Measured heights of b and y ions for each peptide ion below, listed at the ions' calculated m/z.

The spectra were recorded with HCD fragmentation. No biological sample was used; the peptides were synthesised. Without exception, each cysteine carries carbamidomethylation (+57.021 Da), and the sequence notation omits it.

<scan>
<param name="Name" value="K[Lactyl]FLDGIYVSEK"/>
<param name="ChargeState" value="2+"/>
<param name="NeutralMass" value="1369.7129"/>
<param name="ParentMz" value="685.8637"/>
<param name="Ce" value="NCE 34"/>
<masses>147.113 276.155 348.192 363.187 461.276 462.256 576.303 625.319 633.324 738.403 746.408 795.425 909.472 910.452 1023.536 1170.604</masses>
<heights>16 9 51 61 29 30 5 44 3 5 3 47 2 60 100 35</heights>
<ion>"y(1)" "y(2)" "b(2)" "y(3)" "b(3)" "y(4)" "b(4)" "y(5)" "b(5)" "y(6)" "b(6)" "y(7)" "b(7)" "y(8)" "y(9)" "y(10)"</ion>
</scan>

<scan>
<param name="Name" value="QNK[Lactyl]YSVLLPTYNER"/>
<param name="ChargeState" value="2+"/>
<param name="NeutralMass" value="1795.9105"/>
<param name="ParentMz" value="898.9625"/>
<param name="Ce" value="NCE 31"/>
<masses>175.119 243.109 304.162 418.204 443.225 453.240 509.782 581.268 606.288 682.315 693.320 779.368 892.452 905.473 1005.536 1104.605 1191.637 1216.657 1354.700</masses>
<heights>86 58 5 5 54 6 4 1 14 7 15 100 70 2 54 37 22 3 31</heights>
<ion>"y(1)" "b(2)" "y(2)" "y(3)" "b(3)" "b(7)++" "b(8)++" "y(4)" "b(4)" "y(5)" "b(5)" "y(6)" "y(7)" "b(7)" "y(8)" "y(9)" "y(10)" "b(10)" "y(11)"</ion>
</scan>

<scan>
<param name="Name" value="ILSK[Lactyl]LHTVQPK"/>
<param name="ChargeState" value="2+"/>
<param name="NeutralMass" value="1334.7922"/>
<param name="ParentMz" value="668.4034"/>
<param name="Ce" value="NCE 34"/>
<masses>147.113 227.175 244.166 314.207 355.203 372.224 471.293 511.803 514.324 546.824 555.319 572.340 611.861 627.408 709.399 764.466 822.483 865.514 964.583 1022.599 1092.641 1109.631</masses>
<heights>19 30 100 7 17 10 8 3 8 11 10 19 4 4 34 5 23 4 3 4 14 16</heights>
<ion>"y(1)" "b(2)" "y(2)" "b(3)" "y(6)++" "y(3)" "y(4)" "y(8)++" "b(4)" "b(9)++" "y(9)++" "y(5)" "y(10)++" "b(5)" "y(6)" "b(6)" "y(7)" "b(7)" "b(8)" "y(8)" "b(9)" "y(9)"</ion>
</scan>

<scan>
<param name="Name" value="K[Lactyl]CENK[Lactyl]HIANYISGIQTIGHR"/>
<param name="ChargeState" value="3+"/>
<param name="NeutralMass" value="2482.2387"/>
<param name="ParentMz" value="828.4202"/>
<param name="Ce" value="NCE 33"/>
<masses>175.119 312.178 369.199 441.251 482.283 484.767 583.331 711.390 824.474 840.452 881.495 968.527 1062.053 1081.611 1155.071 1244.675 1358.718 1429.755</masses>
<heights>17 6 14 3 9 6 24 35 8 3 34 100 4 24 4 9 11 12</heights>
<ion>"y(1)" "y(2)" "y(3)" "y(8)++" "y(4)" "y(9)++" "y(5)" "y(6)" "y(7)" "y(15)++" "y(8)" "y(9)" "y(18)++" "y(10)" "b(19)++" "y(11)" "y(12)" "y(13)"</ion>
</scan>

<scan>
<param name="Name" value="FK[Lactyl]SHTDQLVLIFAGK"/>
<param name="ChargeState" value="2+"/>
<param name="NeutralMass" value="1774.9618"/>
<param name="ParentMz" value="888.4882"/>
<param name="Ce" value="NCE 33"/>
<masses>147.113 204.134 275.171 348.192 422.240 435.224 458.712 515.254 535.324 564.788 572.283 621.330 648.408 671.380 714.896 788.357 814.954 916.416 1029.500 1103.646 1128.568 1204.694 1241.652 1354.737 1428.785</masses>
<heights>38 73 66 23 100 14 20 42 32 38 13 22 29 10 23 18 15 33 70 13 78 23 59 30 15</heights>
<ion>"y(1)" "y(2)" "y(3)" "b(2)" "y(4)" "b(3)" "b(7)++" "b(8)++" "y(5)" "b(9)++" "b(4)" "b(10)++" "y(6)" "y(12)++" "y(13)++" "b(6)" "y(14)++" "b(7)" "b(8)" "y(10)" "b(9)" "y(11)" "b(10)" "b(11)" "y(13)"</ion>
</scan>

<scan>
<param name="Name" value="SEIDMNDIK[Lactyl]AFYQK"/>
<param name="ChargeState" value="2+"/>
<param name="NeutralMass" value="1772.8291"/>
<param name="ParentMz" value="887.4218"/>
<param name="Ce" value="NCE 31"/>
<masses>147.113 217.082 275.171 330.166 438.235 445.193 576.233 585.303 656.340 690.276 779.385 805.303 814.369 856.456 969.540 1084.567 1118.503 1189.541 1198.610 1329.651 1444.678 1557.762</masses>
<heights>17 100 14 7 39 19 3 18 30 3 1 3 1 29 18 15 1 1 22 13 12 1</heights>
<ion>"y(1)" "b(2)" "y(2)" "b(3)" "y(3)" "b(4)" "b(5)" "y(4)" "y(5)" "b(6)" "y(12)++" "b(7)" "b(13)++" "y(6)" "y(7)" "y(8)" "b(9)" "b(10)" "y(9)" "y(10)" "y(11)" "y(12)"</ion>
</scan>